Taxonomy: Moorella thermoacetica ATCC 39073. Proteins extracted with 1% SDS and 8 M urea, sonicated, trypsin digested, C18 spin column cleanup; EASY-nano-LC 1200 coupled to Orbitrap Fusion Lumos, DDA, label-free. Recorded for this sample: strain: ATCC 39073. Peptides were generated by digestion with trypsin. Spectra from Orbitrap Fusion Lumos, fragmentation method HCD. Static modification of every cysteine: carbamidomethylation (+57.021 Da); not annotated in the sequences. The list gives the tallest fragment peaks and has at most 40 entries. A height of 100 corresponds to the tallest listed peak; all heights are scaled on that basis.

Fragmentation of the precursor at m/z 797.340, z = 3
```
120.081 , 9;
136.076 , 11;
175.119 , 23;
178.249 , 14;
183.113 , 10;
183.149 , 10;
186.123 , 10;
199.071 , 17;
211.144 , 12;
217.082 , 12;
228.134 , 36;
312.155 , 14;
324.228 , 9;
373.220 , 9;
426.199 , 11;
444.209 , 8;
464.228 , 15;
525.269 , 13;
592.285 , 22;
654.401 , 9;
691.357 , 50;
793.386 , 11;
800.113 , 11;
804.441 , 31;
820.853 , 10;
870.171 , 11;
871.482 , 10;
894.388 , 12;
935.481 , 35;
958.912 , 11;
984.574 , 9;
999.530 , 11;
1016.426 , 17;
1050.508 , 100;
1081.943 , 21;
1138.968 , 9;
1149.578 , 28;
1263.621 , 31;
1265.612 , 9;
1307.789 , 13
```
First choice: LNMDEFAMGSSTENSSFFPTR and a sodium ion in place of a proton (+21.982 Da), position not fixed by the fragments
ID confidence: 0.40
Also possible: other (0.60)
Observed mass: 2388.998 Da
Ions assigned:
```
120.081 , 9 <Imm-F>;
136.076 , 11 <?>;
175.119 , 23 <y1>;
178.249 , 14 <?>;
183.113 , 10 <?>;
183.149 , 10 <?>;
186.123 , 10 <?>;
199.071 , 17 <?>;
211.144 , 12 <?>;
217.082 , 12 <?>;
228.134 , 36 <b2>;
312.155 , 14 <?>;
324.228 , 9 <?>;
373.220 , 9 <y3>;
426.199 , 11 <?>;
444.209 , 8 <?>;
464.228 , 15 <?>;
525.269 , 13 <?>;
592.285 , 22 <?>;
654.401 , 9 <?>;
691.357 , 50 <?>;
793.386 , 11 <?>;
800.113 , 11 <?>;
804.441 , 31 <?>;
820.853 , 10 <y15++>;
870.171 , 11 <?>;
871.482 , 10 <?>;
894.388 , 12 <y16++>;
935.481 , 35 <?>;
958.912 , 11 <y17++>;
984.574 , 9 <?>;
999.530 , 11 <?>;
1016.426 , 17 <y18++>;
1050.508 , 100 <?>;
1081.943 , 21 <y19++>;
1138.968 , 9 <y20++>;
1149.578 , 28 <?>;
1263.621 , 31 <?>;
1265.612 , 9 <?>;
1307.789 , 13 <?>
```